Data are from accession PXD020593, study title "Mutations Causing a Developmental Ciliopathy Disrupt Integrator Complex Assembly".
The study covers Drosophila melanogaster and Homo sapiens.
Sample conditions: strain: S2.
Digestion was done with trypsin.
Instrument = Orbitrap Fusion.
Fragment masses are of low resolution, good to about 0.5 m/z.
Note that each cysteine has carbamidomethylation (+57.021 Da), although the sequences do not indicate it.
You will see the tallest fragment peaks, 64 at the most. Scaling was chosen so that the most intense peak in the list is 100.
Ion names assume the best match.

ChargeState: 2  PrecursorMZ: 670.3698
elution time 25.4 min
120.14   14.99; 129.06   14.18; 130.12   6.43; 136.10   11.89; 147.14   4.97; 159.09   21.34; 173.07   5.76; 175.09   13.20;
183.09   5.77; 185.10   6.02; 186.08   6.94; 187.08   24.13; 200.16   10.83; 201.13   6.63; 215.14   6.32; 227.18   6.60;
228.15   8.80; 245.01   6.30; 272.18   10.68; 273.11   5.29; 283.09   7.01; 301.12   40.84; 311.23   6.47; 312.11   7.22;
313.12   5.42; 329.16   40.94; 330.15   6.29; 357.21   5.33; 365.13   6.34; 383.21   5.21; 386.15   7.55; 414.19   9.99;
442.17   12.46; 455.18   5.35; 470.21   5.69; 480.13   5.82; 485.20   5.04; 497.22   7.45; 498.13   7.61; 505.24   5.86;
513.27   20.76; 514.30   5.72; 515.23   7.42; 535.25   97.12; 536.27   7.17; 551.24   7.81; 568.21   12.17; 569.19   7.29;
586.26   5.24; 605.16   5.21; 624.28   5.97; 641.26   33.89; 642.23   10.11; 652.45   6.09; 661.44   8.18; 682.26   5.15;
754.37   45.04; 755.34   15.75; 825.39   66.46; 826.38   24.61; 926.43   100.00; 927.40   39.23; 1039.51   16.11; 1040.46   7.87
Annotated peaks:
| m/z | ion |
|---|---|
| 175.09 | y1 +R |
| 272.18 | y2 +P |
| 329.16 | y3 +G |
| 442.17 | y4 +I |
| 513.27 | y5 +A |
| 641.26 | y6 +Q |
| 754.37 | y7 +L |
| 825.39 | y8 +A |
| 926.43 | y9 +T |
| 1039.51 | y10 +L |
| 187.08 | b2 +DA |
| 301.12 | b3 +N |
| 414.19 | b4 +L |
| 515.23 | b5 +T |
| 586.26 | b6 +A |
| 311.23 | y3-18 |
| 312.11 | y3-17 |
| 624.28 | y6-17 |
| 283.09 | b3-18 |
| 497.22 | b5-18 |
| 498.13 | b5-17 |
| 568.21 | b6-18 |
| 682.26 | b7-17 |
| 159.09 | a2 |
| 386.15 | a4 |
| 661.44 | p-18^2 |
| 514.30 | y5 iso1 |
| 642.23 | y6 iso1 |
| 755.34 | y7 iso1 |
| 826.38 | y8 iso1 |
| 927.40 | y9 iso1 |
| 1040.46 | y10 iso1 |
Sequences that fit:
#1 DANLTALQAIGPR, near certain, 99%
PTMs: none
Formula: C57H98N18O19
Monoisotopic mass: 1338.7256 Da
Mass error: -0.4 ppm
Matched intensity: 67%
Cleavages seen: 11 of 12
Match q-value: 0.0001
Protein: Transcription initiation factor TFIID subunit 4 (Taf4, P47825)
Protein positions: 843-855
Precursor neutral mass: 1338.725 Da
Stretches of unproven order: D1-A2